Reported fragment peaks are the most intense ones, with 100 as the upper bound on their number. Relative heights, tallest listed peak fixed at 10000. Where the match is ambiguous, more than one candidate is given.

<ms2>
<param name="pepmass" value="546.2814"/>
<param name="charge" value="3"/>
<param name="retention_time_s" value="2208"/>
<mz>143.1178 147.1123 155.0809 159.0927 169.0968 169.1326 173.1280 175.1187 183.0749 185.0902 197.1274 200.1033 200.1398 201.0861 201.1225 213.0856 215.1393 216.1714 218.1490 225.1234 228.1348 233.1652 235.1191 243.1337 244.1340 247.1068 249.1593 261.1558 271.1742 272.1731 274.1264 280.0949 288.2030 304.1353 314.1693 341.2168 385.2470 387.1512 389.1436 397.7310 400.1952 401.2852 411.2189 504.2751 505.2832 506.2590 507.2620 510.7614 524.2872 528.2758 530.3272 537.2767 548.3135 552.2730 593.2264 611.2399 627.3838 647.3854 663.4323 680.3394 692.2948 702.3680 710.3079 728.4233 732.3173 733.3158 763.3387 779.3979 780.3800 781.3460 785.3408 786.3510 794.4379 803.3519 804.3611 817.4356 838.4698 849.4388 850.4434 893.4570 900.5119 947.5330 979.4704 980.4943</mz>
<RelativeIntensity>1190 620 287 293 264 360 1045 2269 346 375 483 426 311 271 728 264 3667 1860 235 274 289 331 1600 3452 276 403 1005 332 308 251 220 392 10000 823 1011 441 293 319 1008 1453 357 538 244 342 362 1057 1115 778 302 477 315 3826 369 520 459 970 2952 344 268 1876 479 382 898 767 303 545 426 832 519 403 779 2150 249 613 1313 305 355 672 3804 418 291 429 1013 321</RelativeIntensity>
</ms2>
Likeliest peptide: HPSSDSVAQTPELLR (confident)
Mods: none
Formula: C69H113N21O25
Calculated monoisotopic mass: 1635.8216 Da
Precursor error: +0.4 ppm
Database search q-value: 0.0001
Species: Bos taurus
Neutral mass: 1635.822 Da
Ion assignments: {"y1": 175.12, "b2": 235.12, "y2-NH3": 271.17, "y2": 288.20, "b3-H2O": 304.14, "internal PSSD": 387.15, "y3": 401.29, "y9-NH3(2+)": 505.28, "y4": 530.33, "y10-H2O(2+)": 548.31, "b6-H2O": 593.23, "b6": 611.24, "y5": 627.38, "b7-H2O": 692.29, "b7": 710.31, "y6": 728.42, "b8-H2O": 763.34, "b8": 781.35, "y7-H2O": 838.47}
Probable second peptide in the scan: IEAVQEFTR (2+, m/z 546.79): b2 243.13, b3 314.17, y4 552.27, y5 680.34, y6 779.40, y7 850.44

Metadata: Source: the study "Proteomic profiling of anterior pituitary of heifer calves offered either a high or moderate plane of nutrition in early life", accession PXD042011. Origin (species): Bos taurus. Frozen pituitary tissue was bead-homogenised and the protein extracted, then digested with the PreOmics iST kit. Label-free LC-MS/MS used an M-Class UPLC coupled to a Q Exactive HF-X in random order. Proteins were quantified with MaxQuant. The sample: material: anterior pituitary; time: 21 weeks of age. The protease used was trypsin. Fragmentation was done with HCD.